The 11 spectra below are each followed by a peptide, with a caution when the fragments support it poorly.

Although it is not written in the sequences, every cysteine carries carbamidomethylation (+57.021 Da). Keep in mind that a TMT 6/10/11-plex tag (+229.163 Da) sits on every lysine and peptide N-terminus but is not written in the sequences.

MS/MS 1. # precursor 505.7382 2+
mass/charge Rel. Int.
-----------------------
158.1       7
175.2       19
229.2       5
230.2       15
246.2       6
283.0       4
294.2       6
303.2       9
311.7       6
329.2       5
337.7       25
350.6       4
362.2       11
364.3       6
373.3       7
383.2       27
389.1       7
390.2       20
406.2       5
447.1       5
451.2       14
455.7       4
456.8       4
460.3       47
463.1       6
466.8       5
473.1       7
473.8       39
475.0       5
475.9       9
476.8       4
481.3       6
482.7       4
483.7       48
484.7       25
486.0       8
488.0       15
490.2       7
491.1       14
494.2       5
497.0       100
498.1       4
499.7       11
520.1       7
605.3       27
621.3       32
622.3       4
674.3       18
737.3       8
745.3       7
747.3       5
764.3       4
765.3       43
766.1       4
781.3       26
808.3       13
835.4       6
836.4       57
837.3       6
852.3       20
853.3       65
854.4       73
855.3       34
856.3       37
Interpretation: CTGGCAR, 0.90
PTMs: only the fixed ones; Formula: C35[13C]4H68N13[15N]O13S2; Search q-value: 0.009
Peak assignments: 158.1 (y1-NH3+); 175.2 (y1+); 229.2 (y2-NH3+); 246.2 (y2+); 362.2 (a1+); 389.1 (y3-NH3+); 390.2 (b1+); 406.2 (y3+); 491.1 (b2+); 497.0 (p-H2O++); 605.3 (b4+); 621.3 (y6+); 622.3 (y6+ M+1); 737.3 (a5+); 747.3 (b5-H2O+); 765.3 (b5+); 766.1 (b5+ M+1); 808.3 (a6+); 836.4 (b6+); 837.3 (b6+ M+1)

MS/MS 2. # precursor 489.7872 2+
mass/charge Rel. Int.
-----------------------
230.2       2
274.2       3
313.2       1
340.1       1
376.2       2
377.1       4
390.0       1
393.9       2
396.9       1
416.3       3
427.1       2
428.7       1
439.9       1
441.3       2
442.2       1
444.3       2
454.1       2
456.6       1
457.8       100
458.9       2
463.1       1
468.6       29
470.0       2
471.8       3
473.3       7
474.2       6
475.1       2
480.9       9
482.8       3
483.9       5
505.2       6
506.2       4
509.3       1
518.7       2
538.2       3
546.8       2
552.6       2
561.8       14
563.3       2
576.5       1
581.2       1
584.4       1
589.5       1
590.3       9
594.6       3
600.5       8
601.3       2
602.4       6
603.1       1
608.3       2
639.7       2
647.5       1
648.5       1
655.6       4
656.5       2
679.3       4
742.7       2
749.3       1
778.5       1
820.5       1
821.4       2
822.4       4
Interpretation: no confident match

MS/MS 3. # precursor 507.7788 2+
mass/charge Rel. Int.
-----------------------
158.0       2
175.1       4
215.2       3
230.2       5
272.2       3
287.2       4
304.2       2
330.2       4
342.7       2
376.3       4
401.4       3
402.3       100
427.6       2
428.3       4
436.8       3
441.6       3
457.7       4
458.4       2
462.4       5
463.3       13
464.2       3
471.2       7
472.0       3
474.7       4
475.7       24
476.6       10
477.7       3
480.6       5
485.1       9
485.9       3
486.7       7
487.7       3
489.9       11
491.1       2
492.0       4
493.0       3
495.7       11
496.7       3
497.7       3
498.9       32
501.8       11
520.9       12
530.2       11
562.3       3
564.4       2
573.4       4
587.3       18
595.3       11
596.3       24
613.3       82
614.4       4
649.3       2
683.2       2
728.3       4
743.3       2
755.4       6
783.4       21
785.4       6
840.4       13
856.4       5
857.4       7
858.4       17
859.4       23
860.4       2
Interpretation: GDQGPVGR, 0.90
PTMs: only the fixed ones; Formula: C39[13C]4H72N13[15N]O14; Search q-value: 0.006
Peak assignments: 158.0 (y1-NH3+); 175.1 (y1+); 287.2 (b1+); 402.3 (b2+); 428.3 (y4+); 498.9 (p-H2O++); 530.2 (b3+); 587.3 (b4+); 595.3 (y6-H2O+); 596.3 (y6-NH3+); 613.3 (y6+); 614.4 (y6+ M+1); 728.3 (y7+); 755.4 (a6+); 783.4 (b6+); 840.4 (b7+)

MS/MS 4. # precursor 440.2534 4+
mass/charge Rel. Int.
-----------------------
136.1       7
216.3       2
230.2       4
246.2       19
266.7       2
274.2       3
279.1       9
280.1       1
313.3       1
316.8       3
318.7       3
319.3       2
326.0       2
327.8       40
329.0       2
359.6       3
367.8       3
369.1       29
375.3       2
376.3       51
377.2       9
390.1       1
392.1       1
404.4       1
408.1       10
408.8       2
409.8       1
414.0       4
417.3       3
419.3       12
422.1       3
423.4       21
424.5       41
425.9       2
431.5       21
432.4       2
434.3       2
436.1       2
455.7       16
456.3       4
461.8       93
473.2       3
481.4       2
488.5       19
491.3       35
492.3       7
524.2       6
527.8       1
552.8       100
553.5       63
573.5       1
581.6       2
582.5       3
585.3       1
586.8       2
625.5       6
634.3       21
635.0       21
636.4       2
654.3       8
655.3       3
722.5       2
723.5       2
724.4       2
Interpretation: HRPELIEYDK, 0.90
PTMs: only the fixed ones; Formula: C74[13C]8H130N18[15N]2O22; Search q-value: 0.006
Peak assignments: 136.1 (immonium Y); 246.2 (y2++); 327.8 (y3++); 369.1 (b7+++); 375.3 (b4++); 376.3 (y1+); 377.2 (y1+ M+1); 431.5 (b5++); 461.8 (b9+++); 473.2 (y2-H2O+); 488.5 (b6++); 491.3 (y2+); 492.3 (y2+ M+1); 552.8 (b7++); 634.3 (b8++); 654.3 (y3+); 655.3 (y3+ M+1)

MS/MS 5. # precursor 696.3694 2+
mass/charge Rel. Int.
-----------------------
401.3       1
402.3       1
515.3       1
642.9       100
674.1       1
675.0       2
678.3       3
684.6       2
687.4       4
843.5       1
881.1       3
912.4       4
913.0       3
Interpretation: no confident match

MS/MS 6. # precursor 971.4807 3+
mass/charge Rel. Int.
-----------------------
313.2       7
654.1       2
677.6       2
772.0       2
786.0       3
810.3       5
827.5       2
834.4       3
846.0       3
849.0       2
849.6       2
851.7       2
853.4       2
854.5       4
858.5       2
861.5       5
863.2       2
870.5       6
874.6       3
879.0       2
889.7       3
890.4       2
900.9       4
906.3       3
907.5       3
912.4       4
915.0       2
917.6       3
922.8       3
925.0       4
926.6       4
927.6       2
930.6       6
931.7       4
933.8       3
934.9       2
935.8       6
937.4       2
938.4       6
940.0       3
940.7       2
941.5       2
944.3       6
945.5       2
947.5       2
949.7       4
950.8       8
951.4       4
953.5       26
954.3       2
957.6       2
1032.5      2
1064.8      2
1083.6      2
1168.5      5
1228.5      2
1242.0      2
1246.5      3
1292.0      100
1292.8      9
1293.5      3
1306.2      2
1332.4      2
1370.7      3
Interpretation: unknown

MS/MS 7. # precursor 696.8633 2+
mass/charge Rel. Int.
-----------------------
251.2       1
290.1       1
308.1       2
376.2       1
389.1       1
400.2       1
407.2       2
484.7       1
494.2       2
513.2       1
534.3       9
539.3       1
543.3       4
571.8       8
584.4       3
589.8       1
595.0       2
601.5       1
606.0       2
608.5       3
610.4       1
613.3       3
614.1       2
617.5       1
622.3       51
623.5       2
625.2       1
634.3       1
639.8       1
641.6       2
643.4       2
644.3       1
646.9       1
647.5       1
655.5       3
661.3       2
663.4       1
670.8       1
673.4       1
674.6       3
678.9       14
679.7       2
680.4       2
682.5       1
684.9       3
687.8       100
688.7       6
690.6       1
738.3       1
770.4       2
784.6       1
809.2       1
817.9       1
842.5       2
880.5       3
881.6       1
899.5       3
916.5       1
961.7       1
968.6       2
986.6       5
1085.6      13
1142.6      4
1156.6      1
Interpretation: unassigned

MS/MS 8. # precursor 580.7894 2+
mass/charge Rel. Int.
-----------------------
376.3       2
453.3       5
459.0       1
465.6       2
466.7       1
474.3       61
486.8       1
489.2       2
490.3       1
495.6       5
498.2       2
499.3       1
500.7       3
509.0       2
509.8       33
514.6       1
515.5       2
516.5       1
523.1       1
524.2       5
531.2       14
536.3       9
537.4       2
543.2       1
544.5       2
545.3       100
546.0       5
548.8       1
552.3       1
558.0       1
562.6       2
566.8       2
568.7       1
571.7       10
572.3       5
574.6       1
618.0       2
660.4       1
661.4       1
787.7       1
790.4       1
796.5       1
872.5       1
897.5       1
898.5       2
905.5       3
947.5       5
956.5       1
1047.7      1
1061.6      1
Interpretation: no peptide assigned

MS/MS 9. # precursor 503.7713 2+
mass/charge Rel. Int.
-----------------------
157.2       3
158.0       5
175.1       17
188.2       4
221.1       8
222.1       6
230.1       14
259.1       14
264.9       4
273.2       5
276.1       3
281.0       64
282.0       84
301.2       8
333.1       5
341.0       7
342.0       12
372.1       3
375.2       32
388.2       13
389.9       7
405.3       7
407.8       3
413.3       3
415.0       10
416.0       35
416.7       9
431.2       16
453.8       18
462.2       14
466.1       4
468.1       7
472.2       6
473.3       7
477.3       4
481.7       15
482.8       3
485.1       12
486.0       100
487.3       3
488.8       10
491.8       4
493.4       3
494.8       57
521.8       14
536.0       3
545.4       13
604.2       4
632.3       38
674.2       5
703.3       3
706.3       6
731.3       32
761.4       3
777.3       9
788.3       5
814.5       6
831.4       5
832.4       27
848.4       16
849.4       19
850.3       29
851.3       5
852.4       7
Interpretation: not identified

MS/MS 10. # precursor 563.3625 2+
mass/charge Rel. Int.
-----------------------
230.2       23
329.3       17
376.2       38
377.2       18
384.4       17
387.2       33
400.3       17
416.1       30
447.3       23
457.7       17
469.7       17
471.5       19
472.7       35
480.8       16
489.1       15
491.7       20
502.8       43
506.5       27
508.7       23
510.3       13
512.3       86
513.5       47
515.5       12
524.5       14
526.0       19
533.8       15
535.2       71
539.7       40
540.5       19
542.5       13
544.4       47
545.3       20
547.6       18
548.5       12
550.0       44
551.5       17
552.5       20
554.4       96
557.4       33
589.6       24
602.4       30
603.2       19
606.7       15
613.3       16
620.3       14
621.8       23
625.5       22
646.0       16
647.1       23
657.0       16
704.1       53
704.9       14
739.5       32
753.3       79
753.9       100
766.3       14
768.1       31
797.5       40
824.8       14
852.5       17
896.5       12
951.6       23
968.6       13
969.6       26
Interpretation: VALPELVR, 0.65
Peak assignments: 329.3 (b1+); 387.2 (y3+); 400.3 (b2+); 554.4 (p-H2O++); 613.3 (y5+); 739.5 (b5+); 797.5 (y7+); 852.5 (b6+); 951.6 (b7+)

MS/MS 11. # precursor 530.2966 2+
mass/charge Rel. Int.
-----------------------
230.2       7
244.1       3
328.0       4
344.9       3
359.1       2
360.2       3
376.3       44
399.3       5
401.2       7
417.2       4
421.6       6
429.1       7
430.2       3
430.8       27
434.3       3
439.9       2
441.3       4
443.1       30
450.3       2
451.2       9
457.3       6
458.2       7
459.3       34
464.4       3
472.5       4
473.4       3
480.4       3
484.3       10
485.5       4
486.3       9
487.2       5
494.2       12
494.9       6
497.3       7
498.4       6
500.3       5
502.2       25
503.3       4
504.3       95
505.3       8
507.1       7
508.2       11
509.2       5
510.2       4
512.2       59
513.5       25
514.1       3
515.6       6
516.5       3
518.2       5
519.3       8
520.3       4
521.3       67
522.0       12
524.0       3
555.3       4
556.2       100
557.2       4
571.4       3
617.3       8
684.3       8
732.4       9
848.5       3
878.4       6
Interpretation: no confident match

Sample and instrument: The sample analysed here came from Rattus norvegicus. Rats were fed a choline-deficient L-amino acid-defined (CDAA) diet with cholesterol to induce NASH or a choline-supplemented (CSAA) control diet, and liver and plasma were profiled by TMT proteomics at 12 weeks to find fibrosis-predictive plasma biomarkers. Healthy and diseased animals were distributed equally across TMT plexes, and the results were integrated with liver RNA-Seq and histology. The sample: strain: Han Wistar (RjHan:WI); time: 12 weeks on diet; diet: CDAA and CSAA animals mixed in one TMT plex. The digest was prepared with trypsin. These are CID spectra acquired on Orbitrap Fusion Lumos. Fragment masses are of low resolution, good to about 0.5 m/z.